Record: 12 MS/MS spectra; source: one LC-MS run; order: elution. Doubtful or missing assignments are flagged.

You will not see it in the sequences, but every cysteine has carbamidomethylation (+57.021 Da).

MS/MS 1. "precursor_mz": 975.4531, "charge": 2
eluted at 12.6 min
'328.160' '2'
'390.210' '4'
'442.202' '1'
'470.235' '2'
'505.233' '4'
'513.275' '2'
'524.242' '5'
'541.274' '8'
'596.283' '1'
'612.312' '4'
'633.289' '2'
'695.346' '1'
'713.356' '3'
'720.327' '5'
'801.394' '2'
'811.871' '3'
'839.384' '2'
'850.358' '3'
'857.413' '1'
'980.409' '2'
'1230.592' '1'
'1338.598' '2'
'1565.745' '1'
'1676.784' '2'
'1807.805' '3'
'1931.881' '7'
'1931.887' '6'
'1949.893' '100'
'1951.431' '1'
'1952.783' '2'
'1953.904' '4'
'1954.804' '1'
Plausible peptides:
- AANAGGVATSGLEMSQN[Deamidated]SQR, 98%
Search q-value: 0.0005 | Residues whose order the peaks leave open: N3-A4, S10-G11, E13-M14, S18-R20
Fragment assignments:
1949.893	p
541.274	b7
720.327	y6
524.242	b7-NH3
505.233	y4
390.210	y3
612.312	b8
1807.805	y18
713.356	b9
811.871	y16++
1338.598	y12
513.275	a7
328.160	b4
1676.784	y17-NH3
980.409	y8
633.289	y5
1565.745	y15
442.202	b6
857.413	b11
695.346	b9-H2O
1230.592	b14

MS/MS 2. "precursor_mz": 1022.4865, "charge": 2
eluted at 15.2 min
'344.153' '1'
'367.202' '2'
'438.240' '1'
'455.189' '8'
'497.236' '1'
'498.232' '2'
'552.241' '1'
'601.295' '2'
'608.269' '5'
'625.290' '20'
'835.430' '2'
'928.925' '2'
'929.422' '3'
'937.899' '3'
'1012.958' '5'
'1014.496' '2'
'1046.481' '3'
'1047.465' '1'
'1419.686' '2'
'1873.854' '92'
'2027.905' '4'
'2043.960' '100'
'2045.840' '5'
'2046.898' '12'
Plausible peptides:
- AVPDNQPLYNTETYAGYK, 90%
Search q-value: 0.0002 | Residues whose order the peaks leave open: A1-V2, P3-N5, P7-L8, N10-T13, G16-K18
Fragment assignments:
2043.960	p
1873.854	y16
625.290	b6
455.189	PDNQ internal
608.269	b6-NH3
929.422	y16-NH3++ iso1
1046.481	y9
1419.686	y12
928.925	y16-NH3++
367.202	y3
835.430	b8
601.295	y5
497.236	b5
552.241	PDNQP internal
438.240	y4

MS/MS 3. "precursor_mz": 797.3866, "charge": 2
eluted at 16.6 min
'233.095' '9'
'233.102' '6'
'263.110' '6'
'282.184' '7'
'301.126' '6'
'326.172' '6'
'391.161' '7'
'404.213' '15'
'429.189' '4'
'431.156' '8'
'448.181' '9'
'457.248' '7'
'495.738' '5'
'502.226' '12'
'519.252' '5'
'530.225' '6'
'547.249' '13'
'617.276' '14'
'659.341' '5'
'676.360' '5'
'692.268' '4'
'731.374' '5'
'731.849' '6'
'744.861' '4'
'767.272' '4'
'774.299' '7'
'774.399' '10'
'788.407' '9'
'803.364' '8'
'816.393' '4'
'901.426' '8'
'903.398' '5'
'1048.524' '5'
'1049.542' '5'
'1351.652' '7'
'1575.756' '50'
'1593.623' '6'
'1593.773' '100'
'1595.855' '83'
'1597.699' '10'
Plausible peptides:
- QDFGVSSVQEIQEK, 85%
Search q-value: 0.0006 | Residues whose order the peaks leave open: Q1-F3, S6-V8, Q9-I11, Q12-K14
Fragment assignments:
1593.773	p
404.213	y3
547.249	b5
774.399	y6
448.181	b4
431.156	b4-NH3
391.161	b3
530.225	b5-NH3
519.252	a5

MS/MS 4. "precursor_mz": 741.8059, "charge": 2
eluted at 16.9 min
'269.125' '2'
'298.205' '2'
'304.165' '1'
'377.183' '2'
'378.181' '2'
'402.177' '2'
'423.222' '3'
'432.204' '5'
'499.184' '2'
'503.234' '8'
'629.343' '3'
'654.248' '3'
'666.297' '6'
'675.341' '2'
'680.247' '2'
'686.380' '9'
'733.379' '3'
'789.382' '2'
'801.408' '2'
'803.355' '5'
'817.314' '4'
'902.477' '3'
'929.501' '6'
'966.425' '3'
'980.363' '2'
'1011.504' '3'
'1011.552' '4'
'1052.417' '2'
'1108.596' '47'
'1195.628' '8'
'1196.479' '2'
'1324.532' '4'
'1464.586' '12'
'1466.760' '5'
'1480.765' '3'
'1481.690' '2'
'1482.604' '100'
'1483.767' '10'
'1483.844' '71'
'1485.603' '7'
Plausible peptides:
- GTQDDYHYAPCR, 90%
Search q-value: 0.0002 | Residues whose order the peaks leave open: G1-T2, P10-R12
Fragment assignments:
1482.604	p
503.234	y4
666.297	y5
432.204	y3
803.355	y6
1324.532	y10
817.314	b7
654.248	y10-NH3++
966.425	y7
980.363	b8
680.247	b6
1196.479	y9
269.125	b3-H2O
499.184	b5-H2O
402.177	y6++

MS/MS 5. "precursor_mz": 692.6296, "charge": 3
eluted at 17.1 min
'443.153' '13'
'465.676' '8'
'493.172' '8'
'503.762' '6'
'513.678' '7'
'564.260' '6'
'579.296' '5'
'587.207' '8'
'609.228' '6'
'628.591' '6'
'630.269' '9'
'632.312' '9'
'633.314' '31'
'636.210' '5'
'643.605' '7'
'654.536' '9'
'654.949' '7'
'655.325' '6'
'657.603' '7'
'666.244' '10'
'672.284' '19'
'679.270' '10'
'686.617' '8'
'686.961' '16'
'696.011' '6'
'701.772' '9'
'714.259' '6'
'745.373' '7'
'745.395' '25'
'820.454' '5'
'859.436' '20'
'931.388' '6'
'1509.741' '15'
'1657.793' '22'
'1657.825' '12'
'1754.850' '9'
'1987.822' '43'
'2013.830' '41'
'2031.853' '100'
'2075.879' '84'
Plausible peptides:
- DTSFHNETNFNLGWQNK + an aluminium ion in place of three protons (+23.958 Da) (site open), 40%
Fragment assignments:
2075.879	p
745.395	y6
859.436	y7
686.961	p-NH3+++
666.244	b11++
632.312	y5
686.617	p-H2O+++
503.762	y8++
609.228	b10++

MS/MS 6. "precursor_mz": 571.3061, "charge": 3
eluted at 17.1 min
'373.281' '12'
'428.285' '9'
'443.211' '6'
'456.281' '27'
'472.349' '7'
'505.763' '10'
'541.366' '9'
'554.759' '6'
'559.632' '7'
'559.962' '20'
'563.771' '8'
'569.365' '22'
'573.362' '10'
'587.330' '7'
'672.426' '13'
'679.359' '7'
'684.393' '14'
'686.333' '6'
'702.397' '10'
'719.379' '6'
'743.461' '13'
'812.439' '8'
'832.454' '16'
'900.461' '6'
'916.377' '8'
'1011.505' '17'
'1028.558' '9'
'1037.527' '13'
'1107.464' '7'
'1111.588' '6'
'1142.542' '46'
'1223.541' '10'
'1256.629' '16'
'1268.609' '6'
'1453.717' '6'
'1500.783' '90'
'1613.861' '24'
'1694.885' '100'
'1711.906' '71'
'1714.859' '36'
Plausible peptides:
- KIDVIDQS[Dehydrated]EDDVLIK, 55%
- KIDVIDQSE[Dehydrated]DDVLIK, 30%
Same sequence; the site is what is uncertain.
Fragment assignments, taking the likeliest candidate:
1711.906	p
456.281	b4
569.365	b5
1011.505	y9-NH3
1256.629	y11
684.393	b6
373.281	y3
702.397	y6
505.763	b9++
1223.541	b11-NH3
541.366	a5
428.285	a4
812.439	b7
563.771	y10-NH3++
472.349	y4
554.759	b10-NH3++
443.211	DVID internal
900.461	y8
1453.717	y13-NH3

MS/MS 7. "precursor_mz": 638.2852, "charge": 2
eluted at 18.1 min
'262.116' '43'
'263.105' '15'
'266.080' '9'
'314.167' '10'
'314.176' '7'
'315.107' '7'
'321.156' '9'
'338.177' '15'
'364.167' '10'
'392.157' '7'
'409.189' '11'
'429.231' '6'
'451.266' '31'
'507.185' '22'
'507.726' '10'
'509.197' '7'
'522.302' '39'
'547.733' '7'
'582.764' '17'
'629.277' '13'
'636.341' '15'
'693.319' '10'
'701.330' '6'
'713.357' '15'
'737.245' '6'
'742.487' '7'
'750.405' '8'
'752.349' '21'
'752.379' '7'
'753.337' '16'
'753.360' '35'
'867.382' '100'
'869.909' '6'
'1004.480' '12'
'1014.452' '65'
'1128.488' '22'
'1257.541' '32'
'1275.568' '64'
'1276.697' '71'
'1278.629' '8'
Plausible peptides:
- FNFDDN[Deamidated]ALYR, 65%
Fragment assignments:
867.382	y7
1014.452	y8
262.116	b2
522.302	y4
451.266	y3
507.185	b4-NH3
1128.488	y9
752.349	y6
338.177	y2
629.277	p-H2O++
409.189	b3
507.726	y8++
321.156	y2-NH3
392.157	b3-NH3
737.245	b6-NH3

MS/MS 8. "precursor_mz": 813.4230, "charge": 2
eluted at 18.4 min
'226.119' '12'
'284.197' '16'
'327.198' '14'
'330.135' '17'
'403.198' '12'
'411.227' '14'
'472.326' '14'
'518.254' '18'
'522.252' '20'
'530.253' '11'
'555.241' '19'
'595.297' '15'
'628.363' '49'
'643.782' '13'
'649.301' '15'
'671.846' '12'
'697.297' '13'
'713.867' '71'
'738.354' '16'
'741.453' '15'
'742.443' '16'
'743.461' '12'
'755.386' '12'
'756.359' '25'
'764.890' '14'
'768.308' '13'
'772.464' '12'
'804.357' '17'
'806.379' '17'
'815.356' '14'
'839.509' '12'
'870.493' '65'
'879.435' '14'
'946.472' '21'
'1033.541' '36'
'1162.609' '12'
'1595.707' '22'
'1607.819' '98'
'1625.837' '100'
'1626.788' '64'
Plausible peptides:
- VTYTGAYELPAEIAK, 90%
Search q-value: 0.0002 | Residues whose order the peaks leave open: V1-G5, P10-K15
Fragment assignments:
1625.837	p
870.493	y8
628.363	y6
1033.541	y9
756.359	b7
522.252	b5
738.354	b7-H2O
741.453	y7
755.386	y14-NH3++

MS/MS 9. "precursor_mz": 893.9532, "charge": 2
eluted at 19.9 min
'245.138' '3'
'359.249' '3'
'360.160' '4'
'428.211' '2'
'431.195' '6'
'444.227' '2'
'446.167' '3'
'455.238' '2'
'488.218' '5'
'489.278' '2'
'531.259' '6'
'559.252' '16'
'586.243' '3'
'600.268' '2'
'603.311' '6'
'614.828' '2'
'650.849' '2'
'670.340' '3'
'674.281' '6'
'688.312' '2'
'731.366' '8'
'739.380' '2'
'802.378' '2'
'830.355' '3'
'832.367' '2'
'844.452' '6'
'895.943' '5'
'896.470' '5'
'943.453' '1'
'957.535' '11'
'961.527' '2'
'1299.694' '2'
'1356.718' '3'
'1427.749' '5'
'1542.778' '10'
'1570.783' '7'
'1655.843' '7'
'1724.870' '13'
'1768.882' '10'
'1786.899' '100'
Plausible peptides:
- MLDAGAN[Deamidated]GVLLQDELAR, 99%
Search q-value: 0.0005 | Residues whose order the peaks leave open: G8-V9, D13-R17
Fragment assignments:
1786.899	p
559.252	b6
957.535	y8
1542.778	y15
731.366	y6
1655.843	y16
844.452	y7
431.195	b4
674.281	b7
531.259	a6
603.311	y5
488.218	b5
1427.749	y14
360.160	b3
670.340	y13-NH3++
1356.718	y13
614.828	y11++
1299.694	y12
943.453	b10

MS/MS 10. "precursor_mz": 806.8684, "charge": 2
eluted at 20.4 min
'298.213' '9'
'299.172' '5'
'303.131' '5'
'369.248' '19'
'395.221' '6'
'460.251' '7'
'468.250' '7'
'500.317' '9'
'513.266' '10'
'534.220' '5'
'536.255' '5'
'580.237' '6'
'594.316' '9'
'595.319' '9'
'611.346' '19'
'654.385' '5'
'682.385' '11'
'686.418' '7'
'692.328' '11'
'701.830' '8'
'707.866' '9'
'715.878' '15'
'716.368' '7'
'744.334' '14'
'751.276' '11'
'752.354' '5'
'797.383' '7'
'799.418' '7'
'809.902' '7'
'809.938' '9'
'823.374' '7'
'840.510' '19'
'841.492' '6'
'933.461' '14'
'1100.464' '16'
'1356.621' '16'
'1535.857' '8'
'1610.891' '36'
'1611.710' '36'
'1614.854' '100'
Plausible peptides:
- ALNDVNYMLDMADK, 80%
Fragment assignments:
1100.464	y9
692.328	y6
513.266	b5
823.374	y7
299.172	b3

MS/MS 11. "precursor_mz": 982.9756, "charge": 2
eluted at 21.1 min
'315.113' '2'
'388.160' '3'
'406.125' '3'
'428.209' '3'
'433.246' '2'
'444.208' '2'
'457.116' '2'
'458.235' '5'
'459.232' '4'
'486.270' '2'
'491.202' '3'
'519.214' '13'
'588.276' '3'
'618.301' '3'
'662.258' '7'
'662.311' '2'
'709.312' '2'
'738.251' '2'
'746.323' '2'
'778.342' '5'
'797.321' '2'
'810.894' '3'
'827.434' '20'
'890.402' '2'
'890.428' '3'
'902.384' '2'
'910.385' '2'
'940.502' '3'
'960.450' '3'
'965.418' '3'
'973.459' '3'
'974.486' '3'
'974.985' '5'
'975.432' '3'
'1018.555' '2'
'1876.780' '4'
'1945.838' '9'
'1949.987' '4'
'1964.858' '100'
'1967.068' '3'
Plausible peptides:
- PGCFAEYLSIPQDNVVR, 50%
Fragment assignments:
827.434	y7
662.258	b6
974.985	p-NH3++ iso1
940.502	y8
974.486	p-NH3++
315.113	b3

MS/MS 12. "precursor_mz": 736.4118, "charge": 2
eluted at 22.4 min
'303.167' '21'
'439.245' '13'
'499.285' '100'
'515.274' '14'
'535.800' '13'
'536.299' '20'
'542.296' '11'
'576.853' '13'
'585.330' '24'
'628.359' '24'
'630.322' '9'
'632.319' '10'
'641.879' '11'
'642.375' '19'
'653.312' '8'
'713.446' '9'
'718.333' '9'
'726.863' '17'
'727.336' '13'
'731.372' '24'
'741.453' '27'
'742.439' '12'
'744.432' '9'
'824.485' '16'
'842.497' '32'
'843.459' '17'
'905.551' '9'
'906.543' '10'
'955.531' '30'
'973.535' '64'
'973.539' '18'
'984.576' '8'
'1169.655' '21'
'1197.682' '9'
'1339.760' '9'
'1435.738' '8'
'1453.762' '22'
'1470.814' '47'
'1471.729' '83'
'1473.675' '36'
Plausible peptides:
- KIDSALLTMPVIGN, 99%
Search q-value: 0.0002 | Residues whose order the peaks leave open: K1-A5
Fragment assignments:
499.285	y5
842.497	b8
955.531	b9-H2O
741.453	b7
628.359	b6
731.372	y7
585.330	b11++
1169.655	b11
303.167	y3
973.539	b9
824.485	b8-H2O
515.274	b5
535.800	b10++
641.879	b12++
630.322	y6
1339.760	b13

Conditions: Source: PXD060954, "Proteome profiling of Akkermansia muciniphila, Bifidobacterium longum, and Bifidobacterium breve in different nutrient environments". The sample is from Akkermansia muciniphila ATCC BAA-835. Cell pellets lysed in 8 M urea, reduced, FASP alkylation and trypsin digestion, C18 ZipTip desalting; nanoElute C18 (25 cm Aurora) separation on a timsTOF Pro in positive DDA-PASEF mode; spectral counting (NSAF) quantification. Sample conditions: strain: ATCC BAA-835; treatment: monoculture; medium: BHI base medium; material: cell pellet; time: 24 h. The proteins had been digested by trypsin. Recorded on timsTOF Pro.